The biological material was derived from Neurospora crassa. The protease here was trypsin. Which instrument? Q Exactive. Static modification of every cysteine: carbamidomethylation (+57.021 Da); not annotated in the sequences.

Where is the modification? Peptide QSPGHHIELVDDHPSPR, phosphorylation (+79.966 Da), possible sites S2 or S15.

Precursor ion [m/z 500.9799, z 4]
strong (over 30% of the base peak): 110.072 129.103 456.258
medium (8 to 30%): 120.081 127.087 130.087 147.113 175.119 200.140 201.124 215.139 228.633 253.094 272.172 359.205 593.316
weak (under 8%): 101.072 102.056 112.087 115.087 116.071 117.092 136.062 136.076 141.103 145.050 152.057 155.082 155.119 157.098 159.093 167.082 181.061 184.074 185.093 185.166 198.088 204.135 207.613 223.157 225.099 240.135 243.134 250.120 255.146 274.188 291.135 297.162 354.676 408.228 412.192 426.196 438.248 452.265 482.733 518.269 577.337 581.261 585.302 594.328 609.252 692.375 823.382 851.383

y4(2+) at 228.633, y4 at 456.258 and y5 at 593.316: consistent with S2, not with S15. The location is S2: QS[Phospho]PGHHIELVDDHPSPR.

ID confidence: confident
What each peak is: 101.072: a1; 102.056: imm(E); 110.072: imm(H); 112.087: imm(R-NH3); 127.087: int(PG-CO); 155.082: int(PG); 157.098: int(PS-CO); 167.082: int(PS-H2O); 175.119: y1; 185.093: int(PS); 198.088: b2-H3PO4; 215.139: int(IE-CO); 225.099: int(DH-CO); 228.633: y4(2+); 243.134: int(IE); 253.094: int(DH); 255.146: y2-NH3; 272.172: y2; 297.162: y5(2+); 354.676: y6(2+); 359.205: y3; 412.192: y7(2+); 438.248: y4-H2O; 456.258: y4; 518.269: y9(2+); 581.261: b10-NH3(2+); 593.316: y5; 823.382: y7